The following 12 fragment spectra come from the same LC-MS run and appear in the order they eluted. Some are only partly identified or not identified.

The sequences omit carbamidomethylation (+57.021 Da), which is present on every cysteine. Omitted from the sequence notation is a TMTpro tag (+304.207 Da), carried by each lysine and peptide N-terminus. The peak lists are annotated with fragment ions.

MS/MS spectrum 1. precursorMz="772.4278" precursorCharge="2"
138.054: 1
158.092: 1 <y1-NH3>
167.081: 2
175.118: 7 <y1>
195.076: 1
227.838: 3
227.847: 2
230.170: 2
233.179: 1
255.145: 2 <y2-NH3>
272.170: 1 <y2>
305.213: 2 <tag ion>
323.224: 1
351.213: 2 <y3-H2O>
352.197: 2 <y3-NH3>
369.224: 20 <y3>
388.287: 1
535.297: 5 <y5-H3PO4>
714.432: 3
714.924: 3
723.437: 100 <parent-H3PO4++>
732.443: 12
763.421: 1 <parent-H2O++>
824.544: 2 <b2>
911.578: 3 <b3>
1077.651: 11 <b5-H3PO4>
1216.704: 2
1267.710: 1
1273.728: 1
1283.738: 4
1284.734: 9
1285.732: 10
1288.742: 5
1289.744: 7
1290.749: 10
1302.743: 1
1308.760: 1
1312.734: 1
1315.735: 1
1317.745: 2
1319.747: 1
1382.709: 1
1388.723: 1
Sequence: SKSPS[Phospho]PPR
Conf.: very high
Mods: phosphorylation on S5
Matched intensity: 63%
Bond coverage: 5 of 7
Protein: Apoptotic chromatin condensation inducer in the nucleus (ACIN1, Q9UKV3)
Species: Homo sapiens

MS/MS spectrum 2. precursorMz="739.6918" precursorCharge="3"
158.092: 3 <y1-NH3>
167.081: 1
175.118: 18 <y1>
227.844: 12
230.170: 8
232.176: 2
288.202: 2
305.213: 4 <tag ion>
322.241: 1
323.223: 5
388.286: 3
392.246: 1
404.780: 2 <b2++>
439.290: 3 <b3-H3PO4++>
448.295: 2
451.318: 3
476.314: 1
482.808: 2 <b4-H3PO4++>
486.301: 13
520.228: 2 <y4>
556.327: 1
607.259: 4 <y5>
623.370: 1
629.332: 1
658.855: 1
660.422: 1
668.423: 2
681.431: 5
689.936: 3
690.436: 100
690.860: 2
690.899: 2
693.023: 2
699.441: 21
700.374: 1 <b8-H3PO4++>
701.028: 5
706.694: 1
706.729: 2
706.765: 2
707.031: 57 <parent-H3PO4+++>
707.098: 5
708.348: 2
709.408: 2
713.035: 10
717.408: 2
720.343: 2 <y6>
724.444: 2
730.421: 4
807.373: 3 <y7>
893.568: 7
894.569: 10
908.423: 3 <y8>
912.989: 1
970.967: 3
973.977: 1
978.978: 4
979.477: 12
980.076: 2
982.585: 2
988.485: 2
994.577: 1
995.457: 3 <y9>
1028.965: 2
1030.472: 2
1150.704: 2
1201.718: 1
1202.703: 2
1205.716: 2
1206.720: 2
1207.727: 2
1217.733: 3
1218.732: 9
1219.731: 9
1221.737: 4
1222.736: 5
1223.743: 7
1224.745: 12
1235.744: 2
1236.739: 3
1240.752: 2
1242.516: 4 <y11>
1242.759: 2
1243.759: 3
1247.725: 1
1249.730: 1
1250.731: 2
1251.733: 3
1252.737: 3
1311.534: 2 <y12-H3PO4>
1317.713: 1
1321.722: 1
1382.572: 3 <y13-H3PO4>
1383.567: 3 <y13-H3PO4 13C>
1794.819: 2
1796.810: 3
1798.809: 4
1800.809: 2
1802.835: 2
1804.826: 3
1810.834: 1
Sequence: KAS[Phospho]SCSTSLSGCQR
Conf.: high
Could also be: KASS[Phospho]CSTSLSGCQR (very low)
Mods: phosphorylation on S3
Matched intensity: 23%
Bond coverage: 9 of 13
Protein: Zinc finger protein 354A (ZNF354A, O60765)
Species: Homo sapiens

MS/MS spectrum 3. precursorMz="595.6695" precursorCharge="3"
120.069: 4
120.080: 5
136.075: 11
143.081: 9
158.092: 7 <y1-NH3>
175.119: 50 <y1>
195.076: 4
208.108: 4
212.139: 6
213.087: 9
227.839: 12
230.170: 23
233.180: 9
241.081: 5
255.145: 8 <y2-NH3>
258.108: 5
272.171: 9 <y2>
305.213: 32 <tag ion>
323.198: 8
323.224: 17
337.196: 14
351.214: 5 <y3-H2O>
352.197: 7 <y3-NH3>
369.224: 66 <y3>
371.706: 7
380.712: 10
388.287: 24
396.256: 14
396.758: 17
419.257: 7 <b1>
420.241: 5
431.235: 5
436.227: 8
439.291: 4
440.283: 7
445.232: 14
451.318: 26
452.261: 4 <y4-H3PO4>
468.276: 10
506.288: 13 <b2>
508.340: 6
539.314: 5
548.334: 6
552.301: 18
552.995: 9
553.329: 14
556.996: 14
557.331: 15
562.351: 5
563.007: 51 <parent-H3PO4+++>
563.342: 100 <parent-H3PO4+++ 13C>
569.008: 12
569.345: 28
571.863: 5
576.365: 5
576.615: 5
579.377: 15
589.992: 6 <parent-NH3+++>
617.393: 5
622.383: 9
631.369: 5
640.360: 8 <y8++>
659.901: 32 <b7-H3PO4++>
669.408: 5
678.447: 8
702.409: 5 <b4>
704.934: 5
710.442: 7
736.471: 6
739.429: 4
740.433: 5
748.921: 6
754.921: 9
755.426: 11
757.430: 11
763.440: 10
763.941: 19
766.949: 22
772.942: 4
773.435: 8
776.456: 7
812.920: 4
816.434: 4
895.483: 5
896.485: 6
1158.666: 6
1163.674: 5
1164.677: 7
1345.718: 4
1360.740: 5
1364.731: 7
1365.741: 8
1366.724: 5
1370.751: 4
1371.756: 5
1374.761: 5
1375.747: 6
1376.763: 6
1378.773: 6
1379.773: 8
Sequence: NSPVTKT[Phospho]PPR
Conf.: very high
Mods: phosphorylation on T7
Matched intensity: 36%
Bond coverage: 6 of 9
Protein: Eukaryotic translation initiation factor 4E-binding protein 1 (EIF4EBP1, Q13541)
Species: Homo sapiens

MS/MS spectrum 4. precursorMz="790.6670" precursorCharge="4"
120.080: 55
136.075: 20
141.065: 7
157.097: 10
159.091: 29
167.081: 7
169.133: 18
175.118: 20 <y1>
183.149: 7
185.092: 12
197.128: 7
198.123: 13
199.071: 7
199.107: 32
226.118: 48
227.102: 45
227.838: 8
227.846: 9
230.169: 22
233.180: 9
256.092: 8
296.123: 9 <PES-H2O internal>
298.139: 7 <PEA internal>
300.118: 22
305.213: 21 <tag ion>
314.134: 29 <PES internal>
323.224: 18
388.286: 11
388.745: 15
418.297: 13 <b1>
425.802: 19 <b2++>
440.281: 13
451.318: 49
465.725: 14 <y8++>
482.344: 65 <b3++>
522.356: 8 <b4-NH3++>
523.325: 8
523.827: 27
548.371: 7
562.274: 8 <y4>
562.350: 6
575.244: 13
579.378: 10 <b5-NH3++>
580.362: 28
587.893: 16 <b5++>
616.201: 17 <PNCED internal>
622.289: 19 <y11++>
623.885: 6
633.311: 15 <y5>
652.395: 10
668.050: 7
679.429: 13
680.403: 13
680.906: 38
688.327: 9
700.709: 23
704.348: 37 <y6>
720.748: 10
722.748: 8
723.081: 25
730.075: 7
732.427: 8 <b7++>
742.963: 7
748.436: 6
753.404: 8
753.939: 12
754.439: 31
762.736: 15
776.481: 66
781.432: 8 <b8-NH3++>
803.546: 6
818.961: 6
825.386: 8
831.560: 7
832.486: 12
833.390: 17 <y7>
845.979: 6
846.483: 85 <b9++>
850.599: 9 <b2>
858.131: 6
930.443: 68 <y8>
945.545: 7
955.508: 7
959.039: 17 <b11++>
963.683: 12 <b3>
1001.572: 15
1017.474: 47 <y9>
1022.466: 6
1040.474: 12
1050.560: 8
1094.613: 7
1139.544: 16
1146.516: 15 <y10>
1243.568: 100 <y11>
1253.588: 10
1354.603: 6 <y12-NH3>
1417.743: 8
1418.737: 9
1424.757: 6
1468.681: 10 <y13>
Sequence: LKLPNCEDLPQPESPEAANCIR
Conf.: very high
Mods: only the fixed ones
Matched intensity: 41%
Bond coverage: 15 of 21
Protein: Inactive tyrosine-protein kinase transmembrane receptor ROR1 (ROR1, Q01973)
Species: Homo sapiens

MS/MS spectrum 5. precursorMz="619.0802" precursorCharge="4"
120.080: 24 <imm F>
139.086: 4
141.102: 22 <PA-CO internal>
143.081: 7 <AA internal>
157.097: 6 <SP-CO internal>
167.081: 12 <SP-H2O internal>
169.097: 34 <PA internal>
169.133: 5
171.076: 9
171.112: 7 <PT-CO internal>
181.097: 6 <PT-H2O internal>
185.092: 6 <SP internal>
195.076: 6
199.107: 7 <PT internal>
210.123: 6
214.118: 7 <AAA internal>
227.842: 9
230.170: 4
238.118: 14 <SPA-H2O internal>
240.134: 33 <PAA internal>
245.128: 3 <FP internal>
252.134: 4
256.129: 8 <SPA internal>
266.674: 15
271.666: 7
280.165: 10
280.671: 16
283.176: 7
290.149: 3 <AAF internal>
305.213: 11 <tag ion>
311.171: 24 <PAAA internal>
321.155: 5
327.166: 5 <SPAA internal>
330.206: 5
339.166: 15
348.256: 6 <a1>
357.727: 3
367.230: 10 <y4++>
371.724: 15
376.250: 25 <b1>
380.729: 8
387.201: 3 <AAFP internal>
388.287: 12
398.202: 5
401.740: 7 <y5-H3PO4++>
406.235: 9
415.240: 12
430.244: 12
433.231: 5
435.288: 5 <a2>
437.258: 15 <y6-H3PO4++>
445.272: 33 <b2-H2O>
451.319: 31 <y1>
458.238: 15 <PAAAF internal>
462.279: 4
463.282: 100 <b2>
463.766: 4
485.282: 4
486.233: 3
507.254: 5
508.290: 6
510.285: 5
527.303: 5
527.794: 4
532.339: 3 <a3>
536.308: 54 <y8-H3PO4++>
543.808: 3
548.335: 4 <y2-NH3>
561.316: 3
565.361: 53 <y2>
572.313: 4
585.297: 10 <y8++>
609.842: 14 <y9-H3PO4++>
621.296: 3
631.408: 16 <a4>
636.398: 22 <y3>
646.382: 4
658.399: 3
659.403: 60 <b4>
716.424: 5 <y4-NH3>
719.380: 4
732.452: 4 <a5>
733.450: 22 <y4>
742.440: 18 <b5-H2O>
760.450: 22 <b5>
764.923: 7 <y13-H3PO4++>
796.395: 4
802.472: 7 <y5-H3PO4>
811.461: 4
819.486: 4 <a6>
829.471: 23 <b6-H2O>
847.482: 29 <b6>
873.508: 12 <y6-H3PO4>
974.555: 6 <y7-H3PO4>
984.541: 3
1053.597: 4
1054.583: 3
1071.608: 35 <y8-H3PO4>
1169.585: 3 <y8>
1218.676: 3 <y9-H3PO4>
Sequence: ASPVTSPAAAFPTAS[Phospho]PANK
Conf.: very high
Mods: phosphorylation on S15
Matched intensity: 76%
Bond coverage: 10 of 18
Protein: Bromodomain adjacent to zinc finger domain protein 2A (BAZ2A, Q9UIF9)
Species: Homo sapiens

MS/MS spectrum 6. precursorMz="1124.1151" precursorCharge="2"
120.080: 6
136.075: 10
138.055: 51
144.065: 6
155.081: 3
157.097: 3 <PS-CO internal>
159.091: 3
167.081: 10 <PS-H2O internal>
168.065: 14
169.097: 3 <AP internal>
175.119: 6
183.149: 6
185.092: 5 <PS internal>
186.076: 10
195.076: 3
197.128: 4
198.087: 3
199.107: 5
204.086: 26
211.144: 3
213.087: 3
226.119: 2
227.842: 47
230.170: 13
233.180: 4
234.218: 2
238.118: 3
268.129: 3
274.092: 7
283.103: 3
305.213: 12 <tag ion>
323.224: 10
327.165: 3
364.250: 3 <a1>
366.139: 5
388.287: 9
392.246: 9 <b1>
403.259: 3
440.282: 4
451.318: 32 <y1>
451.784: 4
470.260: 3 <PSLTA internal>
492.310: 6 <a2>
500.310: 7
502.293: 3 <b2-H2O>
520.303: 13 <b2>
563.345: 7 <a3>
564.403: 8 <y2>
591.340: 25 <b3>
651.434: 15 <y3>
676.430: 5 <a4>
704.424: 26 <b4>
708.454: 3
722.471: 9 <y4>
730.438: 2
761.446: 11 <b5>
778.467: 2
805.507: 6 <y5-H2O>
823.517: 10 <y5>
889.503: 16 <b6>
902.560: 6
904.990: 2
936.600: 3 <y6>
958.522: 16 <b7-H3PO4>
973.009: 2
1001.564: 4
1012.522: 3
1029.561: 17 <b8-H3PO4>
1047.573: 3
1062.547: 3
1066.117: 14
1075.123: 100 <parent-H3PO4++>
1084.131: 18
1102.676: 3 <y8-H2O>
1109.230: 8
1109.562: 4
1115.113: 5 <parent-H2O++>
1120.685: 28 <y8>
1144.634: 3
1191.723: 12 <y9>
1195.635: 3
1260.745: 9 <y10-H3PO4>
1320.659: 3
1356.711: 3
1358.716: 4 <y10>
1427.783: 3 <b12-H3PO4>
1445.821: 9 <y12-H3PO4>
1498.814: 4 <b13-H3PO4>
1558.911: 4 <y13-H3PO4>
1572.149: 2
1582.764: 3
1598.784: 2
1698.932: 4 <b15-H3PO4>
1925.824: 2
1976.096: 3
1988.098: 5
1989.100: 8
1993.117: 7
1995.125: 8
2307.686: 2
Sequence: SQALGQS[Phospho]APSLTASLK
Conf.: very high
Mods: phosphorylation on S7
Matched intensity: 52%
Bond coverage: 14 of 15
Protein: Microtubule-associated serine/threonine-protein kinase 4 (MAST4, O15021)
Species: Homo sapiens

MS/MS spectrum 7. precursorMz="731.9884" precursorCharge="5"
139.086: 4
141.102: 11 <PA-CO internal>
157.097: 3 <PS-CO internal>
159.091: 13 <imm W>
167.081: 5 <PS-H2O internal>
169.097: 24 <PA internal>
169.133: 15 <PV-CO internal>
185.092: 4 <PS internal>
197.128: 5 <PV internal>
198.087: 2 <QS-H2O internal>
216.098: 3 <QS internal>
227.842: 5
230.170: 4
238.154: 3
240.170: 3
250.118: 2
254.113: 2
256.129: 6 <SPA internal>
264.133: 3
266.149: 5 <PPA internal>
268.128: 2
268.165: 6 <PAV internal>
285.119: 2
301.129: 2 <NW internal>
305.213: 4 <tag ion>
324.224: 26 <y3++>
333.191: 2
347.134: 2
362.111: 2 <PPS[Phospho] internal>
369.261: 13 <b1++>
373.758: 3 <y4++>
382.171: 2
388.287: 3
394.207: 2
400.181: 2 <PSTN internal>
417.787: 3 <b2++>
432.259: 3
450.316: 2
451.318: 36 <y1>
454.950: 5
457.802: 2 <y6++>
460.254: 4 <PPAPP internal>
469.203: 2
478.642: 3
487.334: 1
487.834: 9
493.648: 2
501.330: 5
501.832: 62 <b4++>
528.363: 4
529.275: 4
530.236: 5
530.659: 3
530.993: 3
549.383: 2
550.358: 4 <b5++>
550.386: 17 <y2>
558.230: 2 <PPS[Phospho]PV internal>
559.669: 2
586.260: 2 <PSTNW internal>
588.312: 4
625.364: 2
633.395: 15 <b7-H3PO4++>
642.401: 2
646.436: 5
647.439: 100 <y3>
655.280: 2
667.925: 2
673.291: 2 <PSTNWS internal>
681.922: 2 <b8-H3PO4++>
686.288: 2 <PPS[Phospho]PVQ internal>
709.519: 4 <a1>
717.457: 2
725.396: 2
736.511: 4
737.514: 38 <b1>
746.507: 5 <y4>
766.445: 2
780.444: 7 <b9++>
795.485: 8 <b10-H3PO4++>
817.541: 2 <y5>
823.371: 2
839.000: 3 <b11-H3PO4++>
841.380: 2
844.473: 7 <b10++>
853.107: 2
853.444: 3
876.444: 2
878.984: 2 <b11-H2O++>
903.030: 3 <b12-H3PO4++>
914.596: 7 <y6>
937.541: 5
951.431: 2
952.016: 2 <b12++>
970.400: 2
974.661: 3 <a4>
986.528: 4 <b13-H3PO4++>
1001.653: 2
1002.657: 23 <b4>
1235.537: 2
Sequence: KPPAPPS[Phospho]PVQSQS[Phospho]PSTNWSPAVPVK
Conf.: low
Could also be: KPPAPPS[Phospho]PVQSQSPSTNWS[Phospho]PAVPVK (very low)
Protein: Serine/arginine repetitive matrix protein 1 (SRRM1, Q8IYB3)
Species: Homo sapiens

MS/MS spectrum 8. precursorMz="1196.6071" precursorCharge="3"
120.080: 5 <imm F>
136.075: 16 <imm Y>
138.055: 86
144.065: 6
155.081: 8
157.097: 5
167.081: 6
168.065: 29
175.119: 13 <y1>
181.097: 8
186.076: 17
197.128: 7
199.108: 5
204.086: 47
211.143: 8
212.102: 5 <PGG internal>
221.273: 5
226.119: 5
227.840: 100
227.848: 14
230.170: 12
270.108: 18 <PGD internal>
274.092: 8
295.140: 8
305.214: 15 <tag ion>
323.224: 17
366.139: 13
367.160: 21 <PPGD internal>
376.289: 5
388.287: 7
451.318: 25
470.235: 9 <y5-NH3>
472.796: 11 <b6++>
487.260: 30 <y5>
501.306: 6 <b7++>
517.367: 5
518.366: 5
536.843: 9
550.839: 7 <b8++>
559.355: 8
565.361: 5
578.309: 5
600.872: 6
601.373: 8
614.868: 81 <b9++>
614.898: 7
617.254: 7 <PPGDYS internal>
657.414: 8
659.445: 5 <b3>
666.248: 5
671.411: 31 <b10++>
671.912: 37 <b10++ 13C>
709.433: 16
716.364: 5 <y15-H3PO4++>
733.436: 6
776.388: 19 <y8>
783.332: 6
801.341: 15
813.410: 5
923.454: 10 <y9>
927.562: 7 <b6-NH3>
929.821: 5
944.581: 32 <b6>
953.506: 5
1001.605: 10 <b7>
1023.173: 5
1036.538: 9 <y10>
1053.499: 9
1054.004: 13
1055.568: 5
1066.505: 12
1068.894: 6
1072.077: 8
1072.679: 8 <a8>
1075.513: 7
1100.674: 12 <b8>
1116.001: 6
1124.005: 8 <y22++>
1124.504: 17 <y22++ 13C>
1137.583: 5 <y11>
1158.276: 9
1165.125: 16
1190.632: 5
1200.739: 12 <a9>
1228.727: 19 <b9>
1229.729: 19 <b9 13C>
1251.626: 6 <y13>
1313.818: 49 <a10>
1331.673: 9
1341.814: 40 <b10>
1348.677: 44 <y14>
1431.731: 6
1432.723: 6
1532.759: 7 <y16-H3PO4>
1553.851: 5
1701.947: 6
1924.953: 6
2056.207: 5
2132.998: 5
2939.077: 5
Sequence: RVVLGDGVQLPPGDYSTT[Phospho]PGGTLFSTTPGGTR
Conf.: high
Mods: phosphorylation on T18
Matched intensity: 47%
Bond coverage: 14 of 31
Protein: Eukaryotic translation initiation factor 4E-binding protein 1 (EIF4EBP1, Q13541)
Species: Homo sapiens

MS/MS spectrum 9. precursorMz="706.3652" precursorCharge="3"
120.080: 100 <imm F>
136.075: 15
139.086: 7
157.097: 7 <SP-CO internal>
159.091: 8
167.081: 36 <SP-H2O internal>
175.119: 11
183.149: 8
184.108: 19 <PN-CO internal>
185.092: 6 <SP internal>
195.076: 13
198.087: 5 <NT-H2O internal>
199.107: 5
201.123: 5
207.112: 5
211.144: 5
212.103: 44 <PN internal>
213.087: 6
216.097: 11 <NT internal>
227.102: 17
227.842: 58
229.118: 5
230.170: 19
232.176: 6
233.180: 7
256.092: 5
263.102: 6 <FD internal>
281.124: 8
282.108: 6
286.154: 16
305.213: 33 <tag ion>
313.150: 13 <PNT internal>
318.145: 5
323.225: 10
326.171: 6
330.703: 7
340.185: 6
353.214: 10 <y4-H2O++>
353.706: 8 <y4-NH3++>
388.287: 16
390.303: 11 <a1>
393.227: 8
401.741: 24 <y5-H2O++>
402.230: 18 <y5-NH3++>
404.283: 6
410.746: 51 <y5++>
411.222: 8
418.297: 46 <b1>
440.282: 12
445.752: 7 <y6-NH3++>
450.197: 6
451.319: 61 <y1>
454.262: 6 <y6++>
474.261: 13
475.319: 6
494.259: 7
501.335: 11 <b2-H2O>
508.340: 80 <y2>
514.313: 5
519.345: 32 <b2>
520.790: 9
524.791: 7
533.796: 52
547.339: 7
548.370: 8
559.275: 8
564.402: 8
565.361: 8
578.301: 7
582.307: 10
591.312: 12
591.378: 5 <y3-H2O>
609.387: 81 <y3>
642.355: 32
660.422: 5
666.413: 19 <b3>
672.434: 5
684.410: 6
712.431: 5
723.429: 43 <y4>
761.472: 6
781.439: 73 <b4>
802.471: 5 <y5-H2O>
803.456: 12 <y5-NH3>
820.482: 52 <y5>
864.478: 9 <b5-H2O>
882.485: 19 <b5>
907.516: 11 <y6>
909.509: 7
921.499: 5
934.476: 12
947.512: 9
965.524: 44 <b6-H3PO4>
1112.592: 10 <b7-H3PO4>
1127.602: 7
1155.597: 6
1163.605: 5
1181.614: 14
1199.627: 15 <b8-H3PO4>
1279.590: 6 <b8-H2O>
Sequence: LTFDTT[Phospho]FSPNTGK
Conf.: high
Mods: phosphorylation on T6
Matched intensity: 63%
Bond coverage: 11 of 12
Protein: Non-selective voltage-gated ion channel VDAC2 (VDAC2, P45880)
Species: Homo sapiens

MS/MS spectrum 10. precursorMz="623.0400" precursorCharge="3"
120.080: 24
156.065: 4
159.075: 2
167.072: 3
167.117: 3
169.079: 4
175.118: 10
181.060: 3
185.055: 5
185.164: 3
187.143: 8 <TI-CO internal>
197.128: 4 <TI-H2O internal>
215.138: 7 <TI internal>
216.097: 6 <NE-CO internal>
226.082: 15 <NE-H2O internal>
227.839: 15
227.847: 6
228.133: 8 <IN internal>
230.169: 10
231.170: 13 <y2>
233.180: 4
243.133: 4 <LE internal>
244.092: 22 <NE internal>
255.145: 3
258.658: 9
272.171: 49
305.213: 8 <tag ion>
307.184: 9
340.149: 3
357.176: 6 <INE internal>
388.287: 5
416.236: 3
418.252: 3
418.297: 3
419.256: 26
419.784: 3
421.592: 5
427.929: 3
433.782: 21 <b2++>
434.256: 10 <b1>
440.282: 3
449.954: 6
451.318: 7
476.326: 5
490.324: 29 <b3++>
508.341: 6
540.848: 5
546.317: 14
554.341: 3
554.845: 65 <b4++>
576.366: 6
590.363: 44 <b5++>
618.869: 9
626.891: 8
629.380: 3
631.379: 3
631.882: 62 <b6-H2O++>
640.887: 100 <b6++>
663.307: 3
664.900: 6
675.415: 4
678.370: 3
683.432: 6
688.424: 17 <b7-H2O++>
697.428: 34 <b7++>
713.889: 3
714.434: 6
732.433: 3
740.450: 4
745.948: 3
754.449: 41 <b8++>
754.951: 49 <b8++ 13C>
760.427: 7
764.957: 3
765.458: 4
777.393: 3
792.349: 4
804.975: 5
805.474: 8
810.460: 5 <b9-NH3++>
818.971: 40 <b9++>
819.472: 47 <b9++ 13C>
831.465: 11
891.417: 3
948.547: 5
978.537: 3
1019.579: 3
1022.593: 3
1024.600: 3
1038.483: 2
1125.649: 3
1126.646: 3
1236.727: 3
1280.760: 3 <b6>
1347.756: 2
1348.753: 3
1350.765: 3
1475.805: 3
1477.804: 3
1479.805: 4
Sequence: EKLEATINELV
Conf.: very high
Mods: only the fixed ones
Matched intensity: 61%
Bond coverage: 9 of 10
Protein: Thioredoxin (TXN, P10599)
Species: Homo sapiens
Likely also present: GGPPFAFVEFEDPR/3 at m/z 623.65, with y1 at 175.118, y2 at 272.171, b2 at 419.256, y5 at 663.307, b5 at 760.427, y6 at 792.349, b6 at 831.465, y7 at 891.417, b7 at 978.537, y8 at 1038.483

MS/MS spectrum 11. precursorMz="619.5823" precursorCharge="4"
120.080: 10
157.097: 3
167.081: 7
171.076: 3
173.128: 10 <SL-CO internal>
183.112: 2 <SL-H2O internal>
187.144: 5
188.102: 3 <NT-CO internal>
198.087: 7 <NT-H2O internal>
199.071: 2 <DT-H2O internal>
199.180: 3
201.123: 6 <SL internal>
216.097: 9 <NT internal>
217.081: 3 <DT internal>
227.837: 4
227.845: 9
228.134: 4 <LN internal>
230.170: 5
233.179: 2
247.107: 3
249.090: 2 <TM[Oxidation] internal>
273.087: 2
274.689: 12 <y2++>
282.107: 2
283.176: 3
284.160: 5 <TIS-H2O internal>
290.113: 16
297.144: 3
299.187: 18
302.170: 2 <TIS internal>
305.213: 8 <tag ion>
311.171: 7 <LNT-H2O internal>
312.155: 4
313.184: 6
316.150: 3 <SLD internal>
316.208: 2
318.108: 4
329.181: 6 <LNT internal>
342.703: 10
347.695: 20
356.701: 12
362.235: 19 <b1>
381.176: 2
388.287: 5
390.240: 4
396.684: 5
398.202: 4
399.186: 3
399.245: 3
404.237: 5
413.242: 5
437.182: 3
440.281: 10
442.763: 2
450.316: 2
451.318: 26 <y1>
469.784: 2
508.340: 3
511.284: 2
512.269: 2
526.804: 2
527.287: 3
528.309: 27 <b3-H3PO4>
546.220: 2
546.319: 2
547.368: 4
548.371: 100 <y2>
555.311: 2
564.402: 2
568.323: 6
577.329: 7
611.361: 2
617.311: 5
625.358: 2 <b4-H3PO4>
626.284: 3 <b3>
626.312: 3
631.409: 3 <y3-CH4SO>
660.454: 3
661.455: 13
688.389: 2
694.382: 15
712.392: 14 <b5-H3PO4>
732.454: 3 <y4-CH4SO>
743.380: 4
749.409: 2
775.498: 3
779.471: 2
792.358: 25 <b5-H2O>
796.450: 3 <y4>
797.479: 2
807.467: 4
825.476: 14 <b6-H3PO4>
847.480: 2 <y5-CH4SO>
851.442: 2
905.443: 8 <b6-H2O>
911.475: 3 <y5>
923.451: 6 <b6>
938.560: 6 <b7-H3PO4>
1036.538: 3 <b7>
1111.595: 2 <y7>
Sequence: GPS[Phospho]PSLLNTISLDTM[Oxidation]PK
Conf.: very high
Mods: phosphorylation on S3 and oxidation on M15
Matched intensity: 54%
Bond coverage: 9 of 16
Protein: Microtubule-associated serine/threonine-protein kinase 3 (MAST3, O60307)
Species: Homo sapiens

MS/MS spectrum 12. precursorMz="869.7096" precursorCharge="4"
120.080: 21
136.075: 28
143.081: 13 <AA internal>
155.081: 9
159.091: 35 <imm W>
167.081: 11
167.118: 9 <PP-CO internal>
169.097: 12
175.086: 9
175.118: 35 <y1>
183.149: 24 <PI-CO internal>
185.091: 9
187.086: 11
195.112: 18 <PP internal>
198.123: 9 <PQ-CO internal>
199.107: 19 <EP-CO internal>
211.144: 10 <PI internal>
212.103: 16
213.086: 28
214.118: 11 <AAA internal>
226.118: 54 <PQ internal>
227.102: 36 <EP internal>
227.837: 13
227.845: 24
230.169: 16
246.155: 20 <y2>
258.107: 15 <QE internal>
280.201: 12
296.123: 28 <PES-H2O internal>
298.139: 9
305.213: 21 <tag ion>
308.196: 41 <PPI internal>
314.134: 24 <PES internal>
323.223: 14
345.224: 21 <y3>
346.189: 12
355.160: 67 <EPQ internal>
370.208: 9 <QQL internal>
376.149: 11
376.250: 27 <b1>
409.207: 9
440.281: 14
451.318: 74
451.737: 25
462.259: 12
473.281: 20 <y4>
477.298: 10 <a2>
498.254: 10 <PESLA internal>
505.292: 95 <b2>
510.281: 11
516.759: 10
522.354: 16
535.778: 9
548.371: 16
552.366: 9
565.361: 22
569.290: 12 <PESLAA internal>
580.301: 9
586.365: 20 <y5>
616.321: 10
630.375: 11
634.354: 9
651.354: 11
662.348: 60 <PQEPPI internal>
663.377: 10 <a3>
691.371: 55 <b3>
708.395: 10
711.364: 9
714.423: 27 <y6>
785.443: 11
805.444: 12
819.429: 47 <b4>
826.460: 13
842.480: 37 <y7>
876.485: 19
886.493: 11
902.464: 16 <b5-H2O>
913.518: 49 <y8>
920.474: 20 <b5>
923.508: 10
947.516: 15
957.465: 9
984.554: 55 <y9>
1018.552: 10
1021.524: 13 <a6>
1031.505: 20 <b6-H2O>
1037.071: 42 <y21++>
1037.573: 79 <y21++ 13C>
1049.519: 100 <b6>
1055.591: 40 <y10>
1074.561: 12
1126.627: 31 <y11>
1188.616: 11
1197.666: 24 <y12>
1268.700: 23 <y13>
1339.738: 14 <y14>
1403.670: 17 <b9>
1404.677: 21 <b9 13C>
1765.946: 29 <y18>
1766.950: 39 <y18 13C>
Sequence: AEWQTEPQEPPIPESLAAAAAAAQQLQVAR
Conf.: very high
Mods: only the fixed ones
Matched intensity: 69%
Bond coverage: 22 of 29
Protein: Zinc finger C4H2 domain-containing protein (ZC4H2, Q9NQZ6)
Species: Homo sapiens

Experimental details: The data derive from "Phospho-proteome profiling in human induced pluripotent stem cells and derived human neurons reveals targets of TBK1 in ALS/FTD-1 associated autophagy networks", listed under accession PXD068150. Species sampled: Homo sapiens. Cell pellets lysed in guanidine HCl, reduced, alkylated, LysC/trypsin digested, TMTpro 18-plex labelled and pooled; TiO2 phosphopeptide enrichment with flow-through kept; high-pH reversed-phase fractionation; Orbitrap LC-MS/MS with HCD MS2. Recorded for this sample: method: TMTpro 18-plex, Orbitrap HCD MS2. The proteins were cleaved with trypsin. The peptide ions were fragmented by HCD.